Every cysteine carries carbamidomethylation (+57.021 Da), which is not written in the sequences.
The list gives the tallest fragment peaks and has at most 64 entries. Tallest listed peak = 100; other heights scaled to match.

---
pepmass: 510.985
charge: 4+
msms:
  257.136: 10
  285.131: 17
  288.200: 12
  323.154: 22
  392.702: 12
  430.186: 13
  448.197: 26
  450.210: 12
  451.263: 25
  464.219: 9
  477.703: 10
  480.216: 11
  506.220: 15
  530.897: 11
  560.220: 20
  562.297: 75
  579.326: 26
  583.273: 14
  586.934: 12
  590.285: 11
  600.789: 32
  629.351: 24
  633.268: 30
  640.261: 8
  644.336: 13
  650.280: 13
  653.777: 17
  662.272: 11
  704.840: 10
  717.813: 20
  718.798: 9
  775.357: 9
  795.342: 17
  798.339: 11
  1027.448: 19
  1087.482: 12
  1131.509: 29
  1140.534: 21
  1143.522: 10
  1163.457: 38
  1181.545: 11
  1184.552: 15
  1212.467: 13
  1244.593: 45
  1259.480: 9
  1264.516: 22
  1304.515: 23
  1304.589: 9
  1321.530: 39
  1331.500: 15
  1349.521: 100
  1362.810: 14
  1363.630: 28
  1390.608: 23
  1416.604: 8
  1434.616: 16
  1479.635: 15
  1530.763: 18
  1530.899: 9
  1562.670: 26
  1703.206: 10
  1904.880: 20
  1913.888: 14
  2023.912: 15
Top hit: HFYWYLTNEGIQYLR with a calcium ion in place of two protons (+37.947 Da) (unlocalised)
Confidence: high, 90%
Interpreted peaks:
y2 +LR	288.200
y3 +Y	451.263
y4 +Q	579.326
y9	1131.509
y10 +L	1244.593
b2 +HF	285.131
b3 +Y	448.197
b10	1349.521
y4-NH3	562.297
y11-NH3	1390.608
b3-H2O	430.186
b10-H2O	1331.500
a2	257.136
a10	1321.530

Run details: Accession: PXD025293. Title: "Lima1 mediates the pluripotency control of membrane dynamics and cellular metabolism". The sample material stems from Mus musculus. Sample conditions: treatment: proximity-dependent biotinylation of Lima1 interactors; extract: anti-biotin antibody enrichment of biotinylated peptides. Digestion of the proteins employed trypsin. Acquired on timsTOF Pro. Processing: isotope clusters collapsed and converted to charge 1; other peaks left as measured.